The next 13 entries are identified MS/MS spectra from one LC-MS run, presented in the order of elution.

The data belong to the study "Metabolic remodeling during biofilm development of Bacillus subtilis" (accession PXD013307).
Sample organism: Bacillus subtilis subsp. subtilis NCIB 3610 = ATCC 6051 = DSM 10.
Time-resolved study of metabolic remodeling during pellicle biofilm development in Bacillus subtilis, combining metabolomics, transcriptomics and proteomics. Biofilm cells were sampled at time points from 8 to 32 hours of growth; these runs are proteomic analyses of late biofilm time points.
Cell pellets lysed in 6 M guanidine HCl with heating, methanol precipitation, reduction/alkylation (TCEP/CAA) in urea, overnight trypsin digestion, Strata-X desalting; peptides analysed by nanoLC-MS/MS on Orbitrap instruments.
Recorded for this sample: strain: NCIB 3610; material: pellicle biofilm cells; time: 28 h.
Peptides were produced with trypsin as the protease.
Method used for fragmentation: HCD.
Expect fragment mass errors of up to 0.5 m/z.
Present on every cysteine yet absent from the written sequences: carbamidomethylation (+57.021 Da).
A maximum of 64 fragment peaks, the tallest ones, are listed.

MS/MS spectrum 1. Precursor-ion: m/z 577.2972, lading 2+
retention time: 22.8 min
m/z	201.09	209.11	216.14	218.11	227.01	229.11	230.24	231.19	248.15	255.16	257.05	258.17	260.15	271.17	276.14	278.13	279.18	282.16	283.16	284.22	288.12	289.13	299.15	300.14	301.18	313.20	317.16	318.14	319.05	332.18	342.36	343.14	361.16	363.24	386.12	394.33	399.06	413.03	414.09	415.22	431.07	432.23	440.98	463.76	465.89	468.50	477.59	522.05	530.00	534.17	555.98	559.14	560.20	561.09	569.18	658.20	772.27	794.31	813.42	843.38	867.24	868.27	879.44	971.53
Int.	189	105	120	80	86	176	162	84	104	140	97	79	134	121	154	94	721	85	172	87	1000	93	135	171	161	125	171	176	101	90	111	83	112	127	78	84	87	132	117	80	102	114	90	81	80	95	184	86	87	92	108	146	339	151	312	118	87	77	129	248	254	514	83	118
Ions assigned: a2 201.09, b2 229.11, y5++ 271.17, b3 342.36, precursor-NH3++ 569.18, y8-H2O 794.31, b8 813.42
Potential peptides:
* DIIAAEEAHGK [0.90]
Protein: Uncharacterized protein YoyE (yoyE, C0H432)

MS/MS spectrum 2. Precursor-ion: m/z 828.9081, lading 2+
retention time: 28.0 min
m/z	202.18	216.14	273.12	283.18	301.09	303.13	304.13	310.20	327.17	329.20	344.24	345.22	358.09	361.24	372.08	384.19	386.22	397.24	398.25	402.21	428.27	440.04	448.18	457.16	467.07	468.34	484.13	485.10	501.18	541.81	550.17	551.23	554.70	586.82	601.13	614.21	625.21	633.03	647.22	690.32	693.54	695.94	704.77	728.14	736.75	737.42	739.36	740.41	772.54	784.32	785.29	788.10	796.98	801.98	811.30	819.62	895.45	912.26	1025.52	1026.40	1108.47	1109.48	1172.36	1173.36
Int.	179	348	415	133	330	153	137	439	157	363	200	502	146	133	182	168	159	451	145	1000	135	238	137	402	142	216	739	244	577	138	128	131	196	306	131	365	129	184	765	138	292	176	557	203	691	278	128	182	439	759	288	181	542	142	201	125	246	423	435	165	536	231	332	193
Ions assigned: y2 310.20, b4 329.20, a5 358.09, b5 386.22, y3 397.24, y3 isotope 398.25, y7++ or a6 457.16, b6-H2O or y4-NH3 467.07, y4 484.13, y9++ 586.82, b7-H2O 614.21, y5 647.22, y12++ 693.54, y13++ 736.75, y14++ 772.54, y6 784.32, y6 isotope 785.29, y7-NH3 895.45, y7 912.26, y8 1025.52, y8 isotope 1026.40, y9 1172.36, y9 isotope 1173.36
Potential peptides:
* LASGGVM(+15.99)LQHYSSYK [0.99]
Protein: N-acetyl-S-alkylcysteine monooxygenase (cmoO, O34846)

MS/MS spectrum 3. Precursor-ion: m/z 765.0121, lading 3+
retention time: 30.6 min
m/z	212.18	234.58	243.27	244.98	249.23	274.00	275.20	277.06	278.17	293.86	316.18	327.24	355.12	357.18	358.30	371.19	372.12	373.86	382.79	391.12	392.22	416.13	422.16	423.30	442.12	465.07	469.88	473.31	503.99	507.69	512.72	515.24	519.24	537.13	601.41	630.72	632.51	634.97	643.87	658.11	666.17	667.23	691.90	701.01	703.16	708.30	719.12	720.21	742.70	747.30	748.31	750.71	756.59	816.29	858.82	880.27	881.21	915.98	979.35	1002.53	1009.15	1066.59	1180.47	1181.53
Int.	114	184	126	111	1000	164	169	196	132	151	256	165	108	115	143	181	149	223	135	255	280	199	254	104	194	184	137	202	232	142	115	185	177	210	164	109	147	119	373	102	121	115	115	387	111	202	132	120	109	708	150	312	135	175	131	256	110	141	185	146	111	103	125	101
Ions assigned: a2 249.23, y2 275.20, b2 277.06, b3 392.22, y3 422.16, y4 537.13, y5 666.17, y12++ 701.01, y6-H2O 747.30, y6-H2O isotope 748.31, y15++ 858.82, y7 880.27, y7 isotope 881.21, y8 979.35, y10 1180.47, y10 isotope 1181.53
Potential peptides:
* LYDGESVEGYNSVDVEDM(+15.99)KK [0.99]
Protein: ATP-dependent protease PrkA (prkA, P39134)

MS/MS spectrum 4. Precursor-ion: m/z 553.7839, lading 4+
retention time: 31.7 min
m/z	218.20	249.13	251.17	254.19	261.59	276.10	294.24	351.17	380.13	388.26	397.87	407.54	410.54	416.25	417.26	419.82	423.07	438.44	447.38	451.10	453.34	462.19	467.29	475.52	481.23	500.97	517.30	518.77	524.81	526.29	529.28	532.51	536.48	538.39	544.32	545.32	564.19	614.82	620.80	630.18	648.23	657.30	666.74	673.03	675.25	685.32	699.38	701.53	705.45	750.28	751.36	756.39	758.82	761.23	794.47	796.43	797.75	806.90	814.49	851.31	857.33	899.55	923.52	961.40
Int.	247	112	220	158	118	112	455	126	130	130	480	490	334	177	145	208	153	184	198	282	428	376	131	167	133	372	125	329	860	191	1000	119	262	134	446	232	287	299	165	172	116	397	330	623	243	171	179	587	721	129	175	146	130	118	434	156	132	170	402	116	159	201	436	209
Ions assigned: y2 218.20, b3 254.19, y4 388.26, y11++ 526.29, y20+++ 673.03, y7 685.32, y21+++ 705.45, y8 756.39, y15++ 761.23, y16++ 796.43
Potential peptides:
* VPGVMHACGHDGHTAALLAVAK [0.99]
Protein: Putative amidohydrolase YhaA (yhaA, O07598)

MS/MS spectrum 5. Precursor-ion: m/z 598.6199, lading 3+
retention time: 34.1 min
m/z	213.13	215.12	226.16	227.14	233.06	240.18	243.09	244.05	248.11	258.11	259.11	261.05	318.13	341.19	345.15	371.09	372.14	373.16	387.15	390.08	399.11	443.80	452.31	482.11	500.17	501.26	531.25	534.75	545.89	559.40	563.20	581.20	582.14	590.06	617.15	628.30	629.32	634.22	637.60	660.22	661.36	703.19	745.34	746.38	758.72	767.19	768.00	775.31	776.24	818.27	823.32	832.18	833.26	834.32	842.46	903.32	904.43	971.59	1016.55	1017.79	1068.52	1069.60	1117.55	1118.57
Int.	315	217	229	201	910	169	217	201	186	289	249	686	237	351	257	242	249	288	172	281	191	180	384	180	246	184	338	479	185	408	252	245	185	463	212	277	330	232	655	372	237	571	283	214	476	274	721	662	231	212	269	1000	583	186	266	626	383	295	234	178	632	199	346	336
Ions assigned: a2 233.06, b2-H2O 243.09, b2 261.05, y3 345.15, b3-H2O 372.14, b3 390.08, y8++ 452.31, y5 531.25, y10++ 559.40, y12-H2O++ 628.30, y12++ 637.60, y6 660.22, y13++ 703.19, y7 775.31, y7 isotope 776.24, y15++ 832.18, y8 903.32, y8 isotope 904.43, y9 1016.55, y10 1117.55
Potential peptides:
* MEEMGVTIKDEGEGLR [0.99]
Protein: UDP-N-acetylglucosamine 1-carboxyvinyltransferase 1 (murAA, P70965)

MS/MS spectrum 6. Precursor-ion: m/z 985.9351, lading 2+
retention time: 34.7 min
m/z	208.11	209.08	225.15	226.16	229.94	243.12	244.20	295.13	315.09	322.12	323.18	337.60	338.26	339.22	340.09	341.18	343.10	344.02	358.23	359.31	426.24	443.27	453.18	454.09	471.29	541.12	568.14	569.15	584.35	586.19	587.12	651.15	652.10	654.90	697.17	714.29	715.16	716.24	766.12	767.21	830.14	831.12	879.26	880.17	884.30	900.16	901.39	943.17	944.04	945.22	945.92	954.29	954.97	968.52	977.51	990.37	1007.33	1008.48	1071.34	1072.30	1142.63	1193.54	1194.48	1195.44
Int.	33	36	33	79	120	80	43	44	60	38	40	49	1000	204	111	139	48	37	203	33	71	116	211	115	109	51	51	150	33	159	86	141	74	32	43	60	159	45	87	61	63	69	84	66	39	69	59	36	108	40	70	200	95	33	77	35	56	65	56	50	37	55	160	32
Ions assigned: b2-H2O 225.15, b2-NH3 226.16, b2 243.12, y2 338.26, b3-NH3 341.18, b3 358.23, b3 isotope 359.31, a4 443.27, y3 or b4-H2O 453.18, b4 471.29, b5-NH3 569.15, b5 586.19, b6 714.29, y5 715.16, y5 isotope 716.24, y6 830.14, y8 1071.34
Potential peptides:
* KNDIDQWQLDM(+15.99)DDYR [0.99]
Protein: Uncharacterized lipoprotein YcdA (ycdA, O34538)

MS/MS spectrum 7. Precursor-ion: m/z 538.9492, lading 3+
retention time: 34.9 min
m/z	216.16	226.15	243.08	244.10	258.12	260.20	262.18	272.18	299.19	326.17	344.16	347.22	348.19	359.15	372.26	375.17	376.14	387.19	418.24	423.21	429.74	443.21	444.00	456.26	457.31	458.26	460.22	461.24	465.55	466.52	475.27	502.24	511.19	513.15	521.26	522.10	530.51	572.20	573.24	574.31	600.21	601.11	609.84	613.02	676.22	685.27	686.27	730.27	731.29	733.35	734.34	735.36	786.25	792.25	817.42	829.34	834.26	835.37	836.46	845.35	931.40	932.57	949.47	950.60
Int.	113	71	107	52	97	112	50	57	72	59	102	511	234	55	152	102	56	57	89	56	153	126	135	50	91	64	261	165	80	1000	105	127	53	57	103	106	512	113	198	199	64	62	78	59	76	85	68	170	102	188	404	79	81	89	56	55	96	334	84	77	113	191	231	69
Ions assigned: y2-NH3 258.12, a3 359.15, y3 372.26, b3 387.19, y4 443.21, b9++ 522.10, y5 572.20, a5 573.24, y6 685.27, b6 730.27, b6 isotope 731.29, y7 786.25, b7 829.34
Potential peptides:
* DDRTLEVTLEAPQK [0.90]
Protein: Dipeptide-binding protein DppE (dppE, P26906)

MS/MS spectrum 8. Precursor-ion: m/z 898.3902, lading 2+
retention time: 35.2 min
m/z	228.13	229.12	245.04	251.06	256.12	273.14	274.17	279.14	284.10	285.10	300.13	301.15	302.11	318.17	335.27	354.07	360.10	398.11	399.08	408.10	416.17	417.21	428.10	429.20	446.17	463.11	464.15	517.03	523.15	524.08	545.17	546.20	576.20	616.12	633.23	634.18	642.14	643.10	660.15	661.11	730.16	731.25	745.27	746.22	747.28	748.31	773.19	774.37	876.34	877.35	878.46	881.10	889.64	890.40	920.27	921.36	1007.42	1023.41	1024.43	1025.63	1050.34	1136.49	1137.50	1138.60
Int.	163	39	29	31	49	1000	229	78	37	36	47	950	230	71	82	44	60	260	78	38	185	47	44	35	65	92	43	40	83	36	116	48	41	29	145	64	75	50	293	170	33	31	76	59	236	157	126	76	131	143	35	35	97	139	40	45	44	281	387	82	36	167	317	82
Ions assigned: a2 273.14, b2 301.15, y2 335.27, b3-H2O 398.11, b3 416.17, b3 isotope 417.21, y3-NH3 446.17, y3 463.11, b4 545.17, b4 isotope 546.20, y4 576.20, y5 633.23, y5 isotope 634.18, b5-H2O 642.14, b5 660.15, a6 745.27, y6 747.28, b6 773.19, b6 isotope 774.37, y7 876.34, precursor-H2O++ 889.64, b7 920.27, y8 1023.41, y9 1136.49
Potential peptides:
* HYDEDIFENGIQCR [0.99]
Protein: Uncharacterized N-acetyltransferase YvbK (yvbK, O32248)

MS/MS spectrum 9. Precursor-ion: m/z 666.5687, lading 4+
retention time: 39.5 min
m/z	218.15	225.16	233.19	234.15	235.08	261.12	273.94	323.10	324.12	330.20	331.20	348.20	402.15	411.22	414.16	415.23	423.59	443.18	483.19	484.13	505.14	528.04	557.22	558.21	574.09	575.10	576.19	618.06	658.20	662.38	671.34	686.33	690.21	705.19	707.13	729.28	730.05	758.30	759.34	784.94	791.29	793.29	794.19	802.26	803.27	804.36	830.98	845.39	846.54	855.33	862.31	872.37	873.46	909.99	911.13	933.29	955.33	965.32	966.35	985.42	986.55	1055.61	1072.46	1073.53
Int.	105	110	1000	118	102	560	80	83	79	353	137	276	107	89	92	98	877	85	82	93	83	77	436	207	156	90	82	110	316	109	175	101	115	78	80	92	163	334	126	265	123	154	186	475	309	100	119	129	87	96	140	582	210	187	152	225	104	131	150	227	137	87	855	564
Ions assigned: b4 414.16, y4-H2O 443.18, b8++ 483.19, b5-NH3 557.22, b5 574.09, y12++ 729.28, y13++ 793.29, b7 802.26, b7 isotope 803.27, y7 845.39, y7 isotope 846.54, b15++ 909.99, b8 965.32
Potential peptides:
* GREACLDYIQSHWSDMRPNSLK [0.90]
Protein: Uncharacterized protein YbdZ (ybdZ, C0H3Q6)

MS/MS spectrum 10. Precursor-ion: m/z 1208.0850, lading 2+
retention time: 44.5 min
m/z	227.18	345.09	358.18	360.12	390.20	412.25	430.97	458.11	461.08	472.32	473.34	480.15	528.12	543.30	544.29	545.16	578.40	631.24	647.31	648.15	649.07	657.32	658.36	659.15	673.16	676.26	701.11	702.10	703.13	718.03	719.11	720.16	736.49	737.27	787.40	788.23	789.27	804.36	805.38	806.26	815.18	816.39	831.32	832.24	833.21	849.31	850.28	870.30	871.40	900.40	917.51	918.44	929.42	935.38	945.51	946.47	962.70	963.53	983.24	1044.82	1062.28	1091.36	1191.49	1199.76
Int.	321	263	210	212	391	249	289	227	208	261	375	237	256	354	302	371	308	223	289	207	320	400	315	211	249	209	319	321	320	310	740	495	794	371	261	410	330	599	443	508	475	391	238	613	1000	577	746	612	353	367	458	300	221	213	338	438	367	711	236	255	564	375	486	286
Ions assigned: b2 227.18, b3 390.20, b4 461.08, y4 480.15, y11++ 578.40, b6 676.26, b7-NH3 787.40, b7 804.36, y15++ 806.26, y8 870.30, y8 isotope 871.40, b8-NH3 900.40, b8 917.51, b8 isotope 918.44, y9 983.24
Potential peptides:
* ILYANTQLMPDATISSSETGM(+15.99)R [0.90]
Protein: DNA integrity scanning protein DisA (disA, P37573)

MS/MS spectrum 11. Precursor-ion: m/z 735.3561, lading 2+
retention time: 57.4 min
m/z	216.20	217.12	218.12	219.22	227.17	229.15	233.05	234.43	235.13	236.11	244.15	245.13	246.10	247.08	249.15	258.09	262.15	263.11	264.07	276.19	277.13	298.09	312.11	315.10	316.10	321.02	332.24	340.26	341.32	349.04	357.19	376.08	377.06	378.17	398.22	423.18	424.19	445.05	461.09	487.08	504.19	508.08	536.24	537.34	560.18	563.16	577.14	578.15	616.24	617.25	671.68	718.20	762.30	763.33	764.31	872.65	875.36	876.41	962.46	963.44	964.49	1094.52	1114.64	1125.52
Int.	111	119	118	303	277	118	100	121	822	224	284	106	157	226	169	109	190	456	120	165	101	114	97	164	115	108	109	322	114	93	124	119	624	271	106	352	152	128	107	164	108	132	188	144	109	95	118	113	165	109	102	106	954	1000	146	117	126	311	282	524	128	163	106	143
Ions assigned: a2 235.13, y2-H2O 258.09, b2 263.11, y2 276.19, a3 349.04, b3 377.06, y3 423.18, b4 508.08, y4 536.24, b5-H2O 577.14, y6 762.30, y7 875.36, y8 962.46
Potential peptides:
* DFNMSIPEIFEK [0.99]
Protein: Shikimate kinase (aroK, P37944)

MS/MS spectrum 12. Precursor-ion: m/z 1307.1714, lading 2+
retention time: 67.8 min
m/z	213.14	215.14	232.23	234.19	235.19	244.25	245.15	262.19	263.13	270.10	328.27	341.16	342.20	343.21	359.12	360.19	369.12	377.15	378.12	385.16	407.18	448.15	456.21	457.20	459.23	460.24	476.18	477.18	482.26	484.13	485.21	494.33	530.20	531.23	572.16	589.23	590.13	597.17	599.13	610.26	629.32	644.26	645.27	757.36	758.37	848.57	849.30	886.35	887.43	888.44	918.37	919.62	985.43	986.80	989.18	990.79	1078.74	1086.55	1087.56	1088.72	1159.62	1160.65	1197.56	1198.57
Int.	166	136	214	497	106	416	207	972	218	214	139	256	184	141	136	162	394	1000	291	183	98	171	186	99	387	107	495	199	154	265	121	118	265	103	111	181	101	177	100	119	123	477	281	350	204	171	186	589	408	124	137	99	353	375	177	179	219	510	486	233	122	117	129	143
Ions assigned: a2 215.14, y2 244.25, y3 407.18, b4 459.23, b4 isotope 460.24, y4 494.33, a5 530.20, b6 629.32, y9 1078.74
Potential peptides:
* IEESVAYLSSIIDDVRESISYPK [0.90]
Protein: Uncharacterized protein YfmG (yfmG, O34722)

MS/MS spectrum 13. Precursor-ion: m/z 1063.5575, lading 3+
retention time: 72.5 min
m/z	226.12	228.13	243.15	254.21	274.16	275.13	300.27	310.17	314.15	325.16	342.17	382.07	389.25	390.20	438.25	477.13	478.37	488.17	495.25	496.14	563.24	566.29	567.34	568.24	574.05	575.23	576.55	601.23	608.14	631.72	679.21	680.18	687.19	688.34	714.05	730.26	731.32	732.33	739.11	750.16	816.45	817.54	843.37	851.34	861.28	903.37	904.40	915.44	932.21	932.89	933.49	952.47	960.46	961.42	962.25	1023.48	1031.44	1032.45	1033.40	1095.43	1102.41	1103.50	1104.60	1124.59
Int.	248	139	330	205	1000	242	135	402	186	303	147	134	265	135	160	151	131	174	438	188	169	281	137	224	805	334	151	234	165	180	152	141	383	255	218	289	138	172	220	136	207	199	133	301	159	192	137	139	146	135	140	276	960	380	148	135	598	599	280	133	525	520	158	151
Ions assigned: y2 274.16, b7++ 325.16, b4 382.07, y3 389.25, b5 495.25, b5 isotope 496.14, y5 574.05, y5 isotope 575.23, y6 687.19, b14++ 714.05, y7 816.45, y8 903.37, y8 isotope 904.40, y9 960.46, y9 isotope 961.42, y10 1031.44, y11 1102.41
Potential peptides:
* GKPVLPGVAYLEMAYAAINQAAGSEIGQDVR [0.90]
Protein: Polyketide synthase PksJ (pksJ, P40806)